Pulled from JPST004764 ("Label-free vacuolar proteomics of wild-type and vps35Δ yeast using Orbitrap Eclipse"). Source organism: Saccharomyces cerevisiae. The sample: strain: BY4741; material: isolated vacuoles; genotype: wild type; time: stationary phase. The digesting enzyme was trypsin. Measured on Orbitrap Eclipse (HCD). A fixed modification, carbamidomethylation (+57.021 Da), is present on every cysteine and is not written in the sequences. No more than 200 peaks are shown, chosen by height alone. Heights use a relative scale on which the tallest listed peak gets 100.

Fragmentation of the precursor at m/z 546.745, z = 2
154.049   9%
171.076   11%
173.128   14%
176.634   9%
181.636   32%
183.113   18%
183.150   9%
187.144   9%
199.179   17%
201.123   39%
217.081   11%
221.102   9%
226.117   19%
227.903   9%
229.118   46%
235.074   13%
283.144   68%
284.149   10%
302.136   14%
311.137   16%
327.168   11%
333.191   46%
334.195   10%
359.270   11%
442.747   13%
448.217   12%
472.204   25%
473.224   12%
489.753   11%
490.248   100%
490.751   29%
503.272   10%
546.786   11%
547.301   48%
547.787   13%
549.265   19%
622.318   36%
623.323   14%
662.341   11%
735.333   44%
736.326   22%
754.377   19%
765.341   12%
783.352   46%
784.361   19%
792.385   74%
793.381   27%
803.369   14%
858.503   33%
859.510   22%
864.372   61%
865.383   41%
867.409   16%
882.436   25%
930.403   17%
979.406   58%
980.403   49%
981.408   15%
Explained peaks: 864.372 (y7), 979.406 (y8), 980.403 (y8 isotope), 229.118 (b2), 333.191 (y2), 735.333 (y6), 201.123 (a2), 549.265 (y4), 981.408 (y8 2nd isotope), 448.217 (y3), 334.195 (y2 isotope)
Top hit: LDEGETDWK - 0.99
Modifications: none
Calculated monoisotopic mass: 1091.4771 Da
Bond coverage: 6 of 8
Source protein: Inorganic pyrophosphatase (IPP1, P00817)
Neutral mass: 1091.475 Da
Stretches of unproven order: G4-E5, W8-K9